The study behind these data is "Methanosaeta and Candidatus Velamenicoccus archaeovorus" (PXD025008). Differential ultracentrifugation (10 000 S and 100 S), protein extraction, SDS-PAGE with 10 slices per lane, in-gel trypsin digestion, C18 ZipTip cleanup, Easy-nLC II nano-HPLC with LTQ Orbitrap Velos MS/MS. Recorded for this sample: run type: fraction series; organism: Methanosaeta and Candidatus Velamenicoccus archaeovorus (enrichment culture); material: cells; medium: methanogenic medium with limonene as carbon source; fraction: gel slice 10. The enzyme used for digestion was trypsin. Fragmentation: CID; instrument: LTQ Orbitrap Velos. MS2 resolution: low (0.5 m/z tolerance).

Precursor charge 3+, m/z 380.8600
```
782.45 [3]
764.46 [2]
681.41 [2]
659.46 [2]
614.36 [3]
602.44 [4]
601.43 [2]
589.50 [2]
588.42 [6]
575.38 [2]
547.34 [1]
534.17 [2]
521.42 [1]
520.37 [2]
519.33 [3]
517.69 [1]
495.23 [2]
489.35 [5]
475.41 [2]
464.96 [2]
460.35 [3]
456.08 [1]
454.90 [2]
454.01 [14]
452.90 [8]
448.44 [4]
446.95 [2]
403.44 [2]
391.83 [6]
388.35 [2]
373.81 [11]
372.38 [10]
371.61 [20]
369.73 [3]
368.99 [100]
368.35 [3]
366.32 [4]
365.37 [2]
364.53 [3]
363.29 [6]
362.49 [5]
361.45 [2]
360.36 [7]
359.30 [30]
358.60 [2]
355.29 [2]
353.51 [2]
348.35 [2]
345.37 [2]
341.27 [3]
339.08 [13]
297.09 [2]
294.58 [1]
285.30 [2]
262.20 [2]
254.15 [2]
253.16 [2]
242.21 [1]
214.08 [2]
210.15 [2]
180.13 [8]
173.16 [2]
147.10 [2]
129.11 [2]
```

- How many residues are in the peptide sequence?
  10 residues.

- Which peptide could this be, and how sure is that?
  1. VIHDESTPSR (0.98)

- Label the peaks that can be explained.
  262.20 = y2, 339.08 = y6 2+, 359.30 = y3, 360.36 = y3 iso1, 391.83 = b7 2+, 460.35 = y4, 782.45 = b7

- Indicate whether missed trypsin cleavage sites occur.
  No site was missed.

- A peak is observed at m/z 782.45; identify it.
  The signal at m/z 782.45 corresponds to b7, namely the first 7 residues (VIHDEST), charge 1+.